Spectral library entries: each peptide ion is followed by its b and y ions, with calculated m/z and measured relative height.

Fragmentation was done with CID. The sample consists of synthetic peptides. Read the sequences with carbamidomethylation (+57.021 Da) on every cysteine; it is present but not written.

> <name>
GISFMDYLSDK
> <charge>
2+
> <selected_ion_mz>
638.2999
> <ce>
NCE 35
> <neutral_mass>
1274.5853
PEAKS
x:1105.487 y:100 annotation:y(9)
x:553.247 y:68 annotation:y(9)(2+)
x:871.387 y:66 annotation:y(7)
x:740.346 y:46 annotation:y(6)
x:1018.455 y:39 annotation:y(8)
x:349.172 y:36 annotation:y(3)
x:609.789 y:28 annotation:y(10)(2+)
x:927.428 y:27 annotation:b(8)
x:462.256 y:16 annotation:y(4)
x:536.254 y:13 annotation:b(5)
x:625.319 y:11 annotation:y(5)
x:258.145 y:11 annotation:b(3)
x:814.344 y:9 annotation:b(7)
x:1014.460 y:9 annotation:b(9)
x:405.213 y:8 annotation:b(4)
x:262.140 y:8 annotation:y(2)
x:1129.487 y:4 annotation:b(10)
x:651.281 y:4 annotation:b(6)
x:509.731 y:2 annotation:y(8)(2+)
x:436.197 y:1 annotation:y(7)(2+)
x:313.163 y:1 annotation:y(5)(2+)
x:1218.571 y:1 annotation:y(10)

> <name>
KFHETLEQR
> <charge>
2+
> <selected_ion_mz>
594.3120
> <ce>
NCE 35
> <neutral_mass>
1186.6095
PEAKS
x:530.265 y:100 annotation:y(8)(2+)
x:456.730 y:93 annotation:y(7)(2+)
x:912.453 y:54 annotation:y(7)
x:775.394 y:49 annotation:y(6)
x:646.352 y:37 annotation:y(5)
x:303.178 y:36 annotation:y(2)
x:885.446 y:32 annotation:b(7)
x:1059.522 y:22 annotation:y(8)
x:542.272 y:13 annotation:b(4)
x:545.304 y:10 annotation:y(4)
x:276.171 y:9 annotation:b(2)
x:413.230 y:9 annotation:b(3)
x:432.220 y:9 annotation:y(3)
x:756.404 y:6 annotation:b(6)
x:1013.505 y:4 annotation:b(8)
x:507.256 y:3 annotation:b(8)(2+)
x:643.320 y:2 annotation:b(5)
x:175.119 y:2 annotation:y(1)
x:388.201 y:2 annotation:y(6)(2+)
x:443.227 y:1 annotation:b(7)(2+)
x:322.164 y:1 annotation:b(5)(2+)

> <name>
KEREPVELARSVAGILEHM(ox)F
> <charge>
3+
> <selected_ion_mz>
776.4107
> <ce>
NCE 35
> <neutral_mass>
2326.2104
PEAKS
x:939.526 y:100 annotation:b(17)(2+)
x:875.005 y:27 annotation:b(16)(2+)
x:1081.573 y:20 annotation:b(19)(2+)
x:818.462 y:20 annotation:b(15)(2+)
x:733.410 y:12 annotation:b(13)(2+)
x:1032.518 y:11 annotation:y(9)
x:692.307 y:10 annotation:y(5)
x:761.920 y:8 annotation:b(14)(2+)
x:450.181 y:8 annotation:y(3)
x:862.413 y:8 annotation:y(7)
x:730.390 y:6 annotation:y(13)(2+)
x:868.452 y:6 annotation:b(7)
x:313.122 y:6 annotation:y(2)
x:957.493 y:4 annotation:y(17)(2+)
x:697.891 y:4 annotation:b(12)(2+)
x:638.329 y:4 annotation:y(11)(2+)
x:1100.065 y:3 annotation:y(19)(2+)
x:579.223 y:3 annotation:y(4)
x:805.391 y:3 annotation:y(6)
x:933.450 y:3 annotation:y(8)
x:648.357 y:3 annotation:b(11)(2+)
x:543.289 y:3 annotation:b(4)
x:414.246 y:3 annotation:b(3)
x:739.410 y:2 annotation:b(6)
x:981.536 y:2 annotation:b(8)
x:640.341 y:2 annotation:b(5)
x:1052.573 y:2 annotation:b(9)
x:1035.544 y:2 annotation:y(18)(2+)
x:604.841 y:2 annotation:b(10)(2+)
x:491.272 y:2 annotation:b(8)(2+)
x:1119.550 y:1 annotation:y(10)
x:892.972 y:1 annotation:y(16)(2+)
x:844.445 y:1 annotation:y(15)(2+)
x:467.229 y:1 annotation:y(8)(2+)
x:560.279 y:1 annotation:y(10)(2+)
x:434.730 y:1 annotation:b(7)(2+)
x:1208.675 y:1 annotation:b(10)
x:794.911 y:1 annotation:y(14)(2+)
x:370.208 y:1 annotation:b(6)(2+)
x:403.199 y:1 annotation:y(6)(2+)
x:272.148 y:1 annotation:b(4)(2+)
x:258.145 y:1 annotation:b(2)
x:1275.651 y:1 annotation:y(11)
x:1459.773 y:1 annotation:y(13)
x:1346.688 y:1 annotation:y(12)

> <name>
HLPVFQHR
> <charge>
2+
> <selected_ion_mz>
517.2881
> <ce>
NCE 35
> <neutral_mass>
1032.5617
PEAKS
x:783.426 y:100 annotation:y(6)
x:251.150 y:43 annotation:b(2)
x:448.759 y:6 annotation:y(7)(2+)
x:392.217 y:2 annotation:y(6)(2+)
x:859.457 y:2 annotation:b(7)
x:447.271 y:2 annotation:b(4)
x:224.139 y:2 annotation:b(4)(2+)
x:686.373 y:1 annotation:y(5)
x:343.690 y:1 annotation:y(5)(2+)
x:175.119 y:1 annotation:y(1)
x:587.305 y:1 annotation:y(4)
x:896.510 y:1 annotation:y(7)
x:430.232 y:1 annotation:b(7)(2+)
x:294.156 y:1 annotation:y(4)(2+)
x:440.236 y:1 annotation:y(3)
x:722.398 y:1 annotation:b(6)
x:594.340 y:1 annotation:b(5)
x:312.178 y:1 annotation:y(2)
x:348.203 y:1 annotation:b(3)